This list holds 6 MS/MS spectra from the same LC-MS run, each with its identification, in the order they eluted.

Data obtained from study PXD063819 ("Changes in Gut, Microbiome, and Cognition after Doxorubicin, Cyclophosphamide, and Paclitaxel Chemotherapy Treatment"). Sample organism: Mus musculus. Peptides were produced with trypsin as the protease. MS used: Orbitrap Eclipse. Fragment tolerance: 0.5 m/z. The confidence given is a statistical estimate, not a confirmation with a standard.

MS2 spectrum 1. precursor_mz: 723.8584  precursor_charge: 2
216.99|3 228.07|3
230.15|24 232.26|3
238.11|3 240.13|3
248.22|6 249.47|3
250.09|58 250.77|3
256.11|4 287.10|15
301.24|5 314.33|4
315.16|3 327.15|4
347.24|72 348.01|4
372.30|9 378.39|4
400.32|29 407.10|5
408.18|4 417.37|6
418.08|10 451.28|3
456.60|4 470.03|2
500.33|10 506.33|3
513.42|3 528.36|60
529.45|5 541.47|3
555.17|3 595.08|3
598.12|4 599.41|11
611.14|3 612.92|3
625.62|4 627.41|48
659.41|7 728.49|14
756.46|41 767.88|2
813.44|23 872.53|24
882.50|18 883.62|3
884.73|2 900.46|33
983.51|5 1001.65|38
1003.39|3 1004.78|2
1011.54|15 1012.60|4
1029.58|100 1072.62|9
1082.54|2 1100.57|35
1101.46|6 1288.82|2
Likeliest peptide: [TMT6plex]-GLQVEGSEAPAC[Carbamidomethyl] [99%]
Marked peaks: y2 250.09; b1 287.10; y3 347.24; a2 372.30; b2 400.32; y4 418.08; a3 500.33; b3 528.36; b3 iso1 529.45; a4 599.41; b4 627.41; a5 728.49; b5 756.46; b6 813.44; a7 872.53; b7-H2O 882.50; b7 900.46; b8-H2O 1011.54; b8 1029.58; a9 1072.62; b9-H2O 1082.54; b9 1100.57; b9 iso1 1101.46

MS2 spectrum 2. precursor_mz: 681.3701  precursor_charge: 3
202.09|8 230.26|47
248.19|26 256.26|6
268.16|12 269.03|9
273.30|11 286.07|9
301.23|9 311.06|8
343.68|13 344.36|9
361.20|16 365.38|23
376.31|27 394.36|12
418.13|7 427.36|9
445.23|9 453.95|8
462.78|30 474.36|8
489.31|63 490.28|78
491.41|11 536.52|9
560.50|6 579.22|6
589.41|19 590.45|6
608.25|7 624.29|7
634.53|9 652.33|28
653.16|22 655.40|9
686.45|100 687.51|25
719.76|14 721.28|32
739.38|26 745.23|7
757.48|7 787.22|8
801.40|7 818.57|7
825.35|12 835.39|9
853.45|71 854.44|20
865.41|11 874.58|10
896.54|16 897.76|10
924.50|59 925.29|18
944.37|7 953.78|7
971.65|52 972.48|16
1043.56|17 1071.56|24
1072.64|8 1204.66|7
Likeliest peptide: [TMT6plex]-ASTYSNAFPSTPVNK[TMT6plex] [99%]
Marked peaks: a1 273.30; b1 301.23; y1 376.31; y5 2+ 394.36; b6 2+ 427.36; b7-H2O 2+ 453.95; b7 2+ 462.78; b3 489.31; y2 490.28; y2 iso1 491.41; b8 2+ 536.52; y3 589.41; y3 iso1 590.45; a4 624.29; b4 652.33; y4 686.45; y4 iso1 687.51; b5 739.38; b6-H2O 835.39; b6 853.45; b6 iso1 854.44; y6 874.58; b7 924.50; y7 971.65; y7 iso1 972.48; b8 1071.56; b8 iso1 1072.64

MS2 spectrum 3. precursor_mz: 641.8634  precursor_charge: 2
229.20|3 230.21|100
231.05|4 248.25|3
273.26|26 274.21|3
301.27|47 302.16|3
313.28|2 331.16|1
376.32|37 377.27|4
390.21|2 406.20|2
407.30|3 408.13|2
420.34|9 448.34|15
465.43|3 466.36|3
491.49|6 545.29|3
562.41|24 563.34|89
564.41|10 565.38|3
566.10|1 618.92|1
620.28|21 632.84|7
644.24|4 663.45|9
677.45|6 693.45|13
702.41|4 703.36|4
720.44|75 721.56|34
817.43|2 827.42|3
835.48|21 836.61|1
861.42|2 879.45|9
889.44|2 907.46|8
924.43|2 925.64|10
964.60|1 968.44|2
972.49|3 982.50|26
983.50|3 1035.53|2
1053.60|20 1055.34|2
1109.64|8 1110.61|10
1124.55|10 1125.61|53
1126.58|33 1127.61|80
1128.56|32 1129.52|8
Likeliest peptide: [TMT6plex]-AFDGTWK[TMT6plex] [99%]
Marked peaks: a1 273.26; b1 301.27; y1 376.32; y1 iso1 377.27; a2 420.34; b2 448.34; b3-H2O 545.29; y2 562.41; b3 563.34; b3 iso1 564.41; b4 620.28; parent-H2O 2+ 632.84; y3 663.45; a5 693.45; y4-H2O 702.41; y4 720.44; y4 iso1 721.56; y5 835.48; y5 iso1 836.61; a6 879.45; b6-H2O 889.44; b6 907.46; y6-H2O 964.60; y6 982.50; y6 iso1 983.50

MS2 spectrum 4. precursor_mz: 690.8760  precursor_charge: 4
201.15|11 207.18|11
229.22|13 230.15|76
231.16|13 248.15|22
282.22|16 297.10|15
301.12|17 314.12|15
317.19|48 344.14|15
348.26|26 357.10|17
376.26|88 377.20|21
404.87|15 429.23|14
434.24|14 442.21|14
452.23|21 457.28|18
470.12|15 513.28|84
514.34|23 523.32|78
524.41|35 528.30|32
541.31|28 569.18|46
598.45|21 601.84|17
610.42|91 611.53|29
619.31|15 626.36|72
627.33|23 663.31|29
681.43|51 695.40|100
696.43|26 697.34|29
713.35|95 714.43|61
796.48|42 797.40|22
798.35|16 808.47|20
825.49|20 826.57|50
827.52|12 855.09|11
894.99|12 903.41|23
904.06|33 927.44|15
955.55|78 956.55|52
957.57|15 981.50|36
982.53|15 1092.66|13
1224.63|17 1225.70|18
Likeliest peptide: [TMT6plex]-SPVISIEPPSSTVQQGQDASFK[TMT6plex] [99%]
Marked peaks: b1 317.19; y1 376.26; y1 iso1 377.20; b3 513.28; b3 iso1 514.34; y2 523.32; y2 iso1 524.41; y3 610.42; y3 iso1 611.53; y9 2+ or b10 2+ 619.31; b4 626.36; b4 iso1 627.33; y4 681.43; b5-H2O 695.40; b5-H2O iso1 696.43; b5 or b12 2+ 713.35; y5 796.48; y5 iso1 797.40; b6-H2O 808.47; b14 2+ or b6 826.57; y14 2+ 855.09; y15 2+ 903.41; b7 955.55; b7 iso1 956.55; y7 981.50; y7 iso1 982.53

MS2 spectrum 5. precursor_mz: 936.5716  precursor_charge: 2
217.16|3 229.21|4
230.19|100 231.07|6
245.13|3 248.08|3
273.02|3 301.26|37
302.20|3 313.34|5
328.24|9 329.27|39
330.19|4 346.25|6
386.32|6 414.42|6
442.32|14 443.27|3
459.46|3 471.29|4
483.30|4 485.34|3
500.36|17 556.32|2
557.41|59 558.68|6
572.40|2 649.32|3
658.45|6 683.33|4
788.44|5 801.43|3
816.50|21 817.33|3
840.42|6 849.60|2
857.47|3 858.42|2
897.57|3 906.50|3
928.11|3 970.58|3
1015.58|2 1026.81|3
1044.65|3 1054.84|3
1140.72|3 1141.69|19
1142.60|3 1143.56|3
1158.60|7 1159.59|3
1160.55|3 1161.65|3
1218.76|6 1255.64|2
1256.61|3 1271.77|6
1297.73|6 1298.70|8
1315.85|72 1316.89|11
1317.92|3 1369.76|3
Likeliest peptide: [TMT6plex]-VLDPFTIK[TMT6plex]PLDR [99%]
Marked peaks: a1 301.26; b1 329.27; y3-NH3 386.32; a2 414.42; b2 442.32; b2 iso1 443.27; y4-NH3 483.30; y4 500.36; b3 557.41; y9 2+ 658.45; b5 801.43; y5 857.47; y6 970.58; b7 1015.58; y8 1218.76; y9-H2O 1297.73; y9 1315.85; y9 iso1 1316.89

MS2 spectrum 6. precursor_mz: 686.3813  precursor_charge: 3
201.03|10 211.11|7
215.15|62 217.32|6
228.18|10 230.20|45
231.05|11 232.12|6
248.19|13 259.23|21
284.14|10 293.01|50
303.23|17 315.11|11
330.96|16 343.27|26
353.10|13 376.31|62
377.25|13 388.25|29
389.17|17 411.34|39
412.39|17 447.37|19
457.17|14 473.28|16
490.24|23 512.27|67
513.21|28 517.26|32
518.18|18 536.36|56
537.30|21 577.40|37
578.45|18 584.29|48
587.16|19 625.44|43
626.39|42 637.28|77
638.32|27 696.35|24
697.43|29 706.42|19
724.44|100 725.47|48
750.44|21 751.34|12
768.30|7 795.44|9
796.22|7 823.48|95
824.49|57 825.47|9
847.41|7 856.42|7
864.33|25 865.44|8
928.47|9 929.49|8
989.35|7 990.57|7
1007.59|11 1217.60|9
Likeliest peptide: [TMT6plex]-LFSFVPSWNLTC[Carbamidomethyl]K[TMT6plex] [99%]
Marked peaks: b1 343.27; y1 376.31; y1 iso1 377.25; b2 490.24; y2 536.36; y2 iso1 537.30; b3 577.40; b3 iso1 578.45; y3 637.28; y3 iso1 638.32; b4-H2O 706.42; b4 724.44; b4 iso1 725.47; y4 750.44; y4 iso1 751.34; b5 823.48; b5 iso1 824.49; y5-NH3 847.41; b7 1007.59; y8-NH3 1217.60